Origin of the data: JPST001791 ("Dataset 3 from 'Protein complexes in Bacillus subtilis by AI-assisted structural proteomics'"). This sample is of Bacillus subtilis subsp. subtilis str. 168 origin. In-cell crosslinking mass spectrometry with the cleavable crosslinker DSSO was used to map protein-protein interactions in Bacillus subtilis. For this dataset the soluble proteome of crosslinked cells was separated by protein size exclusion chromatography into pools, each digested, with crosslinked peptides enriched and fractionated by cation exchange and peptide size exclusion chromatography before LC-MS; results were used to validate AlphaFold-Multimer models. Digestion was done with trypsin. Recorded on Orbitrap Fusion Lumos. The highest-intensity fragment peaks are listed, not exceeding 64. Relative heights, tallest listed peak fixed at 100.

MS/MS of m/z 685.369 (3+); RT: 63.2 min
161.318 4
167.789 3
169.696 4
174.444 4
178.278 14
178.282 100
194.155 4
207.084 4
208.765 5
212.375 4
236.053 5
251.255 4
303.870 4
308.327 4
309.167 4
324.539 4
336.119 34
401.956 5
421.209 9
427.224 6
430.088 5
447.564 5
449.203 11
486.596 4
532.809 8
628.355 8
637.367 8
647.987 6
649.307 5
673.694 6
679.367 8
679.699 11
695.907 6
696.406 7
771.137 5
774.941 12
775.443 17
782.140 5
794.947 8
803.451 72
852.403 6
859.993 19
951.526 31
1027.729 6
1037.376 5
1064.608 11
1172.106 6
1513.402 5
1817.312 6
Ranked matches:
1. GDYLGGTVQVIPHITNELK (probable, 90%)
Intensity explained: 49%
Bond coverage: 6 of 18
Taxon: Bacillus subtilis
Stretches of unproven order: G1-Y3, G6-T7, V8-V10, P12-K19
Assigned peaks: b(3) at 336.119, a(4) at 421.209, b(4) at 449.203, y(9)++ at 532.809, y(11)-H2O++ at 637.367, prec-H2O+++ at 679.367, prec-NH3+++ at 679.699, y(12)++ at 695.907, y(12)++ 13C at 696.406, y(14)++ at 774.941, y(14)++ 13C at 775.443, y(15)++ at 803.451, y(16)++ at 859.993, y(8) at 951.526, y(9) at 1064.608